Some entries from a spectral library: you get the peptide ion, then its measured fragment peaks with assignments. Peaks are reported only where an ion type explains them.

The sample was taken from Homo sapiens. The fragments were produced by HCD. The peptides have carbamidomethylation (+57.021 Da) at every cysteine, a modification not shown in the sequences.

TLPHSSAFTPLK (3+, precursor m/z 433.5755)
187.144: 100 = a2
235.119: 45 = PH internal
850.467: 24 = y8
357.250: 13 = y3
215.139: 13 = b2
542.793: 9 = y10^2
533.788: 7 = y10-H2O^2
147.113: 7 = y1
832.457: 7 = y8-H2O
763.434: 6 = y7
129.102: 6 = y1-H2O
110.072: 5 = Imm-H
120.081: 4 = Imm-F
207.124: 4 = PH-CO internal
458.299: 3 = y4
494.266: 3 = y9^2
130.086: 3 = y1-NH3
183.149: 2 = LP-CO internal
322.150: 2 = PHS internal
211.144: 2 = LP internal
485.262: 2 = y9-H2O^2
225.098: 2 = HS internal
260.197: 1 = y2
Certainty: near certain

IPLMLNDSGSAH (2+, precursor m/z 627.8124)
211.144: 100 = b2
156.077: 91 = y1
183.149: 78 = a2
931.394: 70 = y9
800.354: 62 = y8
1044.478: 42 = y10
110.072: 42 = Imm-H
687.270: 41 = y7
342.184: 32 = PLM internal
458.199: 27 = y5
455.268: 24 = b4
571.269: 21 = y11^2
324.228: 18 = b3
573.227: 17 = y6
1141.531: 15 = y11
227.114: 12 = y2
217.137: 11 = LM-CO internal
427.273: 10 = a4
371.167: 8 = y4
670.244: 5 = y7-NH3
314.146: 5 = y3
684.338: 5 = PLMLND internal
245.132: 4 = LM internal
797.423: 4 = b7
669.260: 4 = y7-H2O
Certainty: near certain

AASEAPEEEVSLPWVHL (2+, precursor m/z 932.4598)
651.361: 100 = y5
1434.723: 76 = y12
269.161: 50 = y2
288.118: 34 = ASE internal
359.155: 27 = b4
341.145: 26 = b4-H2O
851.476: 23 = y7
412.182: 22 = b5-H2O
485.189: 22 = PEEE internal
584.256: 17 = PEEEV internal
950.543: 16 = y8
217.082: 16 = SE internal
356.146: 15 = PEE internal
227.103: 14 = PE internal
430.193: 14 = b5
718.371: 13 = y12^2+i
764.448: 13 = y6
385.172: 11 = SEAP internal
270.108: 11 = ASE-H2O internal
143.082: 11 = b2
212.103: 11 = b3-H2O
1208.629: 10 = y10
1079.583: 10 = y9
1505.765: 9 = y13
520.269: 9 = PWVH internal
402.197: 9 = a5
368.229: 9 = y3
199.071: 9 = SE-H2O internal
230.113: 9 = b3
383.207: 8 = PWV internal
717.866: 8 = y12^2
199.108: 6 = PE-CO internal
Certainty: near certain

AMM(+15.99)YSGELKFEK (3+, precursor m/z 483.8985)
175.090: 100 = a2
120.081: 76 = Imm-F
624.303: 70 = y10^2
937.499: 47 = y8
550.786: 40 = y9^2
129.103: 39 = y1-H2O
592.305: 37 = y10-CH4SO^2
136.076: 36 = Imm-Y
283.111: 34 = M(+15.99)Y-CO internal
147.113: 33 = y1
203.085: 32 = b2
460.216: 28 = y11^3
850.465: 25 = y7
469.254: 21 = y8^2
104.053: 19 = Imm-M
423.224: 19 = y3
311.106: 18 = M(+15.99)Y internal
130.087: 18 = y1-NH3
462.565: 16 = parent-CH4SO^3
332.705: 14 = y5^2
689.822: 13 = y11^2
1100.568: 13 = y9
145.061: 11 = SG internal
425.737: 10 = y7^2
664.406: 10 = y5
350.119: 10 = b3
Certainty: near certain

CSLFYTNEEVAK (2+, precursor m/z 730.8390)
120.081: 100 = Imm-F
790.393: 57 = y7
953.457: 50 = y8
689.346: 15 = y6
147.113: 13 = y1
218.150: 12 = y2
136.076: 11 = Imm-Y
129.103: 10 = y1-H2O
1100.524: 9 = y9
935.443: 8 = y8-H2O
317.219: 7 = y3
130.087: 6 = y1-NH3
446.262: 6 = y4
468.228: 6 = y8-H2O^2
541.764: 5 = y9-H2O^2
102.055: 3 = Imm-E
474.182: 3 = TNEE internal
373.135: 3 = NEE internal
244.093: 2 = NE internal
Certainty: near certain